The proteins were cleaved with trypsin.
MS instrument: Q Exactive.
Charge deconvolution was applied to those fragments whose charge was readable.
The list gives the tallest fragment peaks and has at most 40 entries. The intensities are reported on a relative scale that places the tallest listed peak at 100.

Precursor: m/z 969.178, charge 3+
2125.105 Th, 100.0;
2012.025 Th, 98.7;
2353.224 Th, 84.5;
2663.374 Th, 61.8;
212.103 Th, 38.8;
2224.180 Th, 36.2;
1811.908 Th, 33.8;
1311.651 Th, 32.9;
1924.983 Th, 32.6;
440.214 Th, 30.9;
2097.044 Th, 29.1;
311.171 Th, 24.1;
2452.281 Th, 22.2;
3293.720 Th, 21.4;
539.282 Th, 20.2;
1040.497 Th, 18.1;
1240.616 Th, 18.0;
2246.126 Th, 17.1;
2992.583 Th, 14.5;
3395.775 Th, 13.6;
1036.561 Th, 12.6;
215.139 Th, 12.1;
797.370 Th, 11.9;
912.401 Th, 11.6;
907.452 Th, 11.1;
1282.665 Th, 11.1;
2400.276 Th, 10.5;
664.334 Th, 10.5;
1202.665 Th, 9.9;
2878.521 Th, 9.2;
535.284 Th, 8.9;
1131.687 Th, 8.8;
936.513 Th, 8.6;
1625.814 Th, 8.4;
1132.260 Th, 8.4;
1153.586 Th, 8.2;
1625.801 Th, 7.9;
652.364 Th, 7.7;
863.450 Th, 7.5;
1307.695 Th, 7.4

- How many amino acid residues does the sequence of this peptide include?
  Number of residues: 26.

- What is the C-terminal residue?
  Arginine (R).

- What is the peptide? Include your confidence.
  ELPNVEVLSLSVNSIASLKDFAFC[Carbamidomethyl]PR
Confidence: high, 99%

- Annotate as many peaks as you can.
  {"797.370": "y6", "912.401": "y7", "1040.497": "y8", "1153.586": "y9", "1240.616": "y10", "1311.651": "y11", "1625.814": "y14", "1811.908": "y16", "1924.983": "y17", "2012.025": "y18", "2125.105": "y19", "2224.180": "y20", "2353.224": "y21", "2452.281": "y22", "2663.374": "y24", "535.284": "b5-H2O", "664.334": "b6-H2O", "215.139": "a2", "212.103": "int PN", "311.171": "int PNV", "440.214": "int PNVE", "539.282": "int PNVEV", "652.364": "int PNVEVL"}